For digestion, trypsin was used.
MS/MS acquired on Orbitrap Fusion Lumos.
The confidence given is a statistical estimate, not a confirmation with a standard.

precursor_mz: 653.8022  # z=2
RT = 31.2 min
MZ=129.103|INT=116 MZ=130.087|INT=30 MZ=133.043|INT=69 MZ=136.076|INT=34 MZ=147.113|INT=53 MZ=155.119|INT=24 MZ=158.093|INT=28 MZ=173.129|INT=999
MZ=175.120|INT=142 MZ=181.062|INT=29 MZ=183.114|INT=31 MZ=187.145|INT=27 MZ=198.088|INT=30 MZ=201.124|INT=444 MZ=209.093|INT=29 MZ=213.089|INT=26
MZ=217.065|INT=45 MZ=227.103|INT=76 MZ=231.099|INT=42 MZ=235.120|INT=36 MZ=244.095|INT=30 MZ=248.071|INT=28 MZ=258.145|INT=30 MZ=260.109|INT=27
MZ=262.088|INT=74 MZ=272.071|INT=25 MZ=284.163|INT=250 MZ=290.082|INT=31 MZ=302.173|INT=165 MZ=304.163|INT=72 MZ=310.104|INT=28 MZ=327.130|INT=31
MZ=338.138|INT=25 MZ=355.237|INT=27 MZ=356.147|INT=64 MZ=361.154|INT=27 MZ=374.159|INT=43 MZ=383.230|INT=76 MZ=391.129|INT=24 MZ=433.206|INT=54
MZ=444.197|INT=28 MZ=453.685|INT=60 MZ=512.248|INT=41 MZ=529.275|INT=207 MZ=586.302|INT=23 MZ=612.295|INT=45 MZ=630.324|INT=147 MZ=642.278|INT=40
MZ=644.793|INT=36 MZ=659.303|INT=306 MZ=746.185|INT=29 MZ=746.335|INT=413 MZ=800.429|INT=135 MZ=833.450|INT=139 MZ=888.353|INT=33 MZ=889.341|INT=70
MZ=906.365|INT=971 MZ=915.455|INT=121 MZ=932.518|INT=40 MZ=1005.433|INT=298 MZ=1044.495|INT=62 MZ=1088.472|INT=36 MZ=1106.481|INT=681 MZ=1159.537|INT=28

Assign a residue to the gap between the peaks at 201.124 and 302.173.
The gap comes to 101.049. The residue that fits is threonine (T), residue mass 101.048.

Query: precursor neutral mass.
With 1.00728 as the proton mass, (m/z − 1.00728) × 2 = 1305.590 Da.

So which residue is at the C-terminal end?
R, that is, arginine.

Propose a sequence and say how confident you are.
TVTVC[Carbamidomethyl]SPEEER
ID confidence: near certain, 99%

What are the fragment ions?
133.043 -> C(cam) immonium, 158.093 -> y1-NH3, 173.129 -> a2, 175.120 -> y1, 183.114 -> b2-H2O, 201.124 -> b2, 209.093 -> internal PE-H2O, 227.103 -> internal PE, 248.071 -> internal C[Carbamidomethyl]S, 260.109 -> internal VC[Carbamidomethyl], 284.163 -> b3-H2O, 302.173 -> b3, 304.163 -> y2, 338.138 -> internal PEE-H2O, 356.147 -> internal PEE, 361.154 -> internal TVC[Carbamidomethyl], 383.230 -> b4-H2O, 433.206 -> y3, 453.685 -> y7++, 642.278 -> y5-NH3, 644.793 -> precursor-H2O++, 659.303 -> y5, 746.335 -> y6, 888.353 -> y7-H2O, 889.341 -> y7-NH3, 906.365 -> y7, 1005.433 -> y8, 1088.472 -> y9-H2O, 1106.481 -> y9
Another precursor seems to contribute: M[Oxidation]NEDGLTPEQR (2+), giving 262.088 -> b2, 391.129 -> b3, 529.275 -> y4, 630.324 -> y5, 800.429 -> y7, 915.455 -> y8, 1044.495 -> y9